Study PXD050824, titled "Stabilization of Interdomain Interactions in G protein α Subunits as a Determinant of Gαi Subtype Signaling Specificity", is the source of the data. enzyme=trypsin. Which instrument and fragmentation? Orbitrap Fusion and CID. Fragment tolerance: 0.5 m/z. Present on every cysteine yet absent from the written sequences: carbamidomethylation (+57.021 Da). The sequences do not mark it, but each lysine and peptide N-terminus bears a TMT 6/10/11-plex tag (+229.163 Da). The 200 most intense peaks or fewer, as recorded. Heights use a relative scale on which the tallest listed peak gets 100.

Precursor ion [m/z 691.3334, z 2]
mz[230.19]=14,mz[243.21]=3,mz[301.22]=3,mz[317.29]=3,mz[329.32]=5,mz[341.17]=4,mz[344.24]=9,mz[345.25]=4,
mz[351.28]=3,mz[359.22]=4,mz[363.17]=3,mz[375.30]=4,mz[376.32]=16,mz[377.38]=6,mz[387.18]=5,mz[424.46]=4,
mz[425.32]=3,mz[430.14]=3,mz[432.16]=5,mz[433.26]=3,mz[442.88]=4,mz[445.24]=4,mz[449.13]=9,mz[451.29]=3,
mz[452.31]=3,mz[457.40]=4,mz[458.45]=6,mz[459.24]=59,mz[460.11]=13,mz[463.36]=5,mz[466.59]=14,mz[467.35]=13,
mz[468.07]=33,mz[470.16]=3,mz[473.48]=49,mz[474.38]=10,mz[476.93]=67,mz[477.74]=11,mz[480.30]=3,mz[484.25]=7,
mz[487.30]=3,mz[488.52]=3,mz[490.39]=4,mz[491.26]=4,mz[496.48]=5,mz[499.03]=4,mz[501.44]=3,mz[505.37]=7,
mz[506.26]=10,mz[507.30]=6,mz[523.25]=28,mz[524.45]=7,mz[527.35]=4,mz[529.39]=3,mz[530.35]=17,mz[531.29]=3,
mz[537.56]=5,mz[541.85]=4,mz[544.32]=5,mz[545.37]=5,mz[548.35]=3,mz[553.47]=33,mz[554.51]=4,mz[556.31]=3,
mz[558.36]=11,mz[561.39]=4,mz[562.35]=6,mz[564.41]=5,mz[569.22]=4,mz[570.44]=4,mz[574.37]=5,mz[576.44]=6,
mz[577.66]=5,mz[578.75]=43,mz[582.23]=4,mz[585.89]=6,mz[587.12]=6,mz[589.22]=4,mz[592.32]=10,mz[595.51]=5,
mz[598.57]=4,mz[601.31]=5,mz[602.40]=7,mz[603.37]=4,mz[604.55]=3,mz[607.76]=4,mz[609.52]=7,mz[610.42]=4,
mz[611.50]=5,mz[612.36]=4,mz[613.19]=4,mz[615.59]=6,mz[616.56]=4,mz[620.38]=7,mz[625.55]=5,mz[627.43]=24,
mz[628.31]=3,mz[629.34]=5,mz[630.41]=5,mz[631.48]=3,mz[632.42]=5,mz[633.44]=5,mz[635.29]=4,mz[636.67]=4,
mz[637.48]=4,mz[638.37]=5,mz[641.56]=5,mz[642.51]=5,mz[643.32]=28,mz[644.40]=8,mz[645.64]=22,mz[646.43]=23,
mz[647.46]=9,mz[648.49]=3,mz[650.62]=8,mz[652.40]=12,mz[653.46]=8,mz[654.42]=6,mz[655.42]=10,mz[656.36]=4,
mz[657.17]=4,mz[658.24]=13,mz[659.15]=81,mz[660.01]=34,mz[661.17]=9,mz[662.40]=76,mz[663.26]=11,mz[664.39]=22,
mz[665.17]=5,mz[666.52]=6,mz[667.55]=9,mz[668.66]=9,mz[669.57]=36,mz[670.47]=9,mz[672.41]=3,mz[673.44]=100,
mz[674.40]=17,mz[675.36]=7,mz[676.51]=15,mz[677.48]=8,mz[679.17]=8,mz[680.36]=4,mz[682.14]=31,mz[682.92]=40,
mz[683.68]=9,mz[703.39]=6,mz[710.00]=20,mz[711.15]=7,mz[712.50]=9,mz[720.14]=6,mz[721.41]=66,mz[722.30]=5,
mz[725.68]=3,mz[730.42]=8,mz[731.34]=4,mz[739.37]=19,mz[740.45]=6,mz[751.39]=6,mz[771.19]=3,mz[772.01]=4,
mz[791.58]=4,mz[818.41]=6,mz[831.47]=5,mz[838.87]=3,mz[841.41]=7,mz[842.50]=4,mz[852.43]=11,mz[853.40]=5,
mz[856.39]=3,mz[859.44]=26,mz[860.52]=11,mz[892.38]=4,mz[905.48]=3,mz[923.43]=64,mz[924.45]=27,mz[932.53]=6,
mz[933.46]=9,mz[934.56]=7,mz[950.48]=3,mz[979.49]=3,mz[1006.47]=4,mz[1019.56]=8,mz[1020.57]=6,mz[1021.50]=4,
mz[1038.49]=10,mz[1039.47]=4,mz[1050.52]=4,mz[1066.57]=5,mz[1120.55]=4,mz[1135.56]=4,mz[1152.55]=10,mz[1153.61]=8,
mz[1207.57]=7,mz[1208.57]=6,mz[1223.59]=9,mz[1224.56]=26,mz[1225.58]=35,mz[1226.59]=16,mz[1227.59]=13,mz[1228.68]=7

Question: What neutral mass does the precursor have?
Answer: Evaluating 2 × (m/z − 1.00728) gives 1380.652 Da.

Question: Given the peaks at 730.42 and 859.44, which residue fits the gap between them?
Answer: They sit 129.02 apart, and that matches glutamate (E) (residue mass 129.04).

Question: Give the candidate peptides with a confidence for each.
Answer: NDALSECTSR (99%)

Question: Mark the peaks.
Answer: b1 (344.24), y3 (363.17), b2 (459.24), b2 M+1 (460.11), y4-NH3 (506.26), y4 (523.25), b3 (530.35), b3 M+1 (531.29), y5-NH3 (635.29), b4 (643.32), b4 M+1 (644.40), y5 (652.40), p-H2O 2+ (682.14), b5 (730.42), b5 M+1 (731.34), y6 (739.37), y6 M+1 (740.45), b6-H2O (841.41), y7 (852.43), y7 M+1 (853.40), b6 (859.44), b6 M+1 (860.52), y8 (923.43), y8 M+1 (924.45), b7 (1019.56), b7 M+1 (1020.57), y9 (1038.49), y9 M+1 (1039.47), b8 (1120.55), b9 (1207.57), b9 M+1 (1208.57)

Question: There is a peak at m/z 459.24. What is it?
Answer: The peak at m/z 459.24 is b2: the first 2 residues (ND), charge 1+.